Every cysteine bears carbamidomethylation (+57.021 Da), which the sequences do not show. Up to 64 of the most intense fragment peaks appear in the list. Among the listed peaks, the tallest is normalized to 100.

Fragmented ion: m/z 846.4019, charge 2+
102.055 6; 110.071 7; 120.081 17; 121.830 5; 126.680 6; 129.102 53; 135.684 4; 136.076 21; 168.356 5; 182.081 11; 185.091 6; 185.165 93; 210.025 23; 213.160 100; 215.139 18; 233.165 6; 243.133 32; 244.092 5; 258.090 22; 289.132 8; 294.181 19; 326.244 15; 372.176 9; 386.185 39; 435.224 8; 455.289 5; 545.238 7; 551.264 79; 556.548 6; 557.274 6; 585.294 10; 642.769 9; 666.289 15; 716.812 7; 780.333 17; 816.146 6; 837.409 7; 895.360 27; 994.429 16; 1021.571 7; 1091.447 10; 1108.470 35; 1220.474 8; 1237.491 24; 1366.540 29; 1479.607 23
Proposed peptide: LVLEENVDNDPCKF, secure, 99%
PTMs: only the fixed ones; Molecular formula: C73H114N18O26S; Error: +1.2 ppm; Share of listed intensity explained: 66%; Bond coverage: 10 of 13; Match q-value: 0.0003; Protein: Kalirin (KALRN, O60229); Location: 2180-2193; Organism: Homo sapiens; Neutral mass: 1690.789 Da; Order not shown by the fragments: L1-V2, P11-C12, K13-F14
Annotated peaks:
- 102.06: Imm-E
- 120.08: Imm-F
- 185.17: a2+
- 213.16: b2+
- 215.14: int(LE-CO)
- 243.13: int(LE)
- 244.09: int(EN)
- 258.09: int(PC)
- 289.13: int(CK)
- 294.18: y2+
- 326.24: b3+
- 372.18: int(LEE)
- 386.19: int(PCK)
- 455.29: b4+
- 551.26: y4+
- 666.29: y5+
- 780.33: y6+
- 895.36: y7+
- 994.43: y8+
- 1091.45: y9-NH3+
- 1108.47: y9+

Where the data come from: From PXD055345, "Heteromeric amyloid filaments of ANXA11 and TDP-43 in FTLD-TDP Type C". This one is from Homo sapiens. Conditions of this sample: material: prefrontal cortex, sarkosyl-insoluble filament extract; clinical group: FTLD-TDP type C; extract: sarkosyl-insoluble, chymotrypsin digest; fraction: 1. Peptides were produced with chymotrypsin as the protease. Run on Q Exactive Plus, fragmented with HCD.